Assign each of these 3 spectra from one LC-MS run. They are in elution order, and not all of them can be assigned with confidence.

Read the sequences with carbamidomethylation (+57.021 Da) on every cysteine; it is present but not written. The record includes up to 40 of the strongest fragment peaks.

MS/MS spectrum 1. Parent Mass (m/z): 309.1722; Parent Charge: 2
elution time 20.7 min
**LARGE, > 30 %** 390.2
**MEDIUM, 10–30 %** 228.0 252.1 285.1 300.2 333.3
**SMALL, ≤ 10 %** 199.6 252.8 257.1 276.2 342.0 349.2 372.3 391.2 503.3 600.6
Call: GGIGGTR - 0.85
Precursor error: +0.9 ppm | Measured neutral mass: 616.330 Da
Annotation:
276.2,y2+
333.3,y3+
390.2,y4+
503.3,y5+
252.1,y5++
228.0,b3+
285.1,b4+
372.3,y4-H2O+
300.2,parent-H2O++
391.2,y4+ 13C

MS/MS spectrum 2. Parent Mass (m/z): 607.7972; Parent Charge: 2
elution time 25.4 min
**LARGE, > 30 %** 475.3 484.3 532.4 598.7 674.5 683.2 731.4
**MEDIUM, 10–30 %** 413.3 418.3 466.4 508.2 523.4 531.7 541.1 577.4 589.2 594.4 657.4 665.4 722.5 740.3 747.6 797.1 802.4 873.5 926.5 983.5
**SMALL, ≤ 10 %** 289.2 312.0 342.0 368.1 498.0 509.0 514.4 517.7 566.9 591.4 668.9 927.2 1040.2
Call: no confident match
Measured neutral mass: 1213.580 Da

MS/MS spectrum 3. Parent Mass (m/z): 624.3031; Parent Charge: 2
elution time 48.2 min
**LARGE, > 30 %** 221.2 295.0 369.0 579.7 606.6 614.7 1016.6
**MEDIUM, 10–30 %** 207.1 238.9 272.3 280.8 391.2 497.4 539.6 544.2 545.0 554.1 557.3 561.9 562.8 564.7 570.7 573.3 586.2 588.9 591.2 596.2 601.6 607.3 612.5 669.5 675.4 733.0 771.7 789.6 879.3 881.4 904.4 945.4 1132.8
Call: unknown
Measured neutral mass: 1246.592 Da

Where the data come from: Sample from Nephila pilipes. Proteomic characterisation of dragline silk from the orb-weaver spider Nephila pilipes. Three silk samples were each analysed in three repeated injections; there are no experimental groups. Sample details: material: dragline silk. Digestion was done with trypsin. Acquired on LTQ Orbitrap. Fragments were measured at unit resolution, so match them within 0.5 m/z.